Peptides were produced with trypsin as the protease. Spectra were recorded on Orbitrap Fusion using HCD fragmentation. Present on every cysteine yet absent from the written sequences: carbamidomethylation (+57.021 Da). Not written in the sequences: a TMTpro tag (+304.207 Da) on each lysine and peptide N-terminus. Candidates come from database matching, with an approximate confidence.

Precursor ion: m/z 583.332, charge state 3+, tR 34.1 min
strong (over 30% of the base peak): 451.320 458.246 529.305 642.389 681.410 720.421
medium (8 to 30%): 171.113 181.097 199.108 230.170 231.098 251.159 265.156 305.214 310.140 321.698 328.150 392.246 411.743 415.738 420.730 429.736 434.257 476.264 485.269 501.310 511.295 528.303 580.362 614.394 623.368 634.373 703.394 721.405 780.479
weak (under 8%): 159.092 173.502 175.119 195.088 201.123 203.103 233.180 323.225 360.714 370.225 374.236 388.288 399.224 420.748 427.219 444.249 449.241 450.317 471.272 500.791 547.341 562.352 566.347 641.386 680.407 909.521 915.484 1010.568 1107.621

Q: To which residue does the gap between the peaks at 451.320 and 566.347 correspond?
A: The step is 115.027; aspartate (D) has residue mass 115.027 and matches it.

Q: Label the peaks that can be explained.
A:
y1: 451.320
y2: 566.347
y3: 623.368
y4: 720.421
y4^2: 360.714
b1: 434.257
b2: 547.341
b3: 634.373
b4: 721.405
b5^2: 429.736
b6: 915.484
b6^2: 458.246
b4-H2O: 703.394
b5-H2O^2: 420.730
b6-H2O^2: 449.241
b7-H2O: 1010.568
b8-H2O: 1107.621
whole tag: 305.214

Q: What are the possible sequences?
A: EISSHGLPGDK
How sure: 0.99

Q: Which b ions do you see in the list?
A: b1, b2, b3, b4, b5 and b6.